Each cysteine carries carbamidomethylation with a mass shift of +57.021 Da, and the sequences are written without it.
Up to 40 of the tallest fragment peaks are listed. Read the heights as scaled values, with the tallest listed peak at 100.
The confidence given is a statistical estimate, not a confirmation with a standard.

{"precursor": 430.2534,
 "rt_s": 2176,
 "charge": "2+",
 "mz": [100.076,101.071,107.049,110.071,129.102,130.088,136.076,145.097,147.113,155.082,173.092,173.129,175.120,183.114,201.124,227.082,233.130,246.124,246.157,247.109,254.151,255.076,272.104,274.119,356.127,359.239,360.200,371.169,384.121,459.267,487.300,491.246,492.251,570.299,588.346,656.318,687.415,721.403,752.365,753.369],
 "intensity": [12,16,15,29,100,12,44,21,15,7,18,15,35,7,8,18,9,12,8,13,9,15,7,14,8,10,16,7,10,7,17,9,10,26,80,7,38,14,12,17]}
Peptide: ATVTQAIR (confidence 99%)
Modifications: none; Molecular formula: C36H66N12O12; Theoretical neutral mass: 858.4923 Da; Cleavages seen: 5 of 7; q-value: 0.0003; Organism: Bombyx mori
Peak labels: y5 at 588.346 | y6 at 687.415 | y1 at 175.120 | a2 at 145.097 | b2 at 173.092 | y4 at 487.300 | imm. Q at 101.071 | y3 at 359.239 | b3-18 at 254.151 | b2-18 at 155.082

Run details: The sample was prepared from Bombyx mori. Recorded for this sample: material: whole animal; time: pupa, day 3 post-pupation; stage: pupa. The proteins underwent trypsin digestion. Spectra were acquired by HCD fragmentation; the instrument was Orbitrap Exploris 480.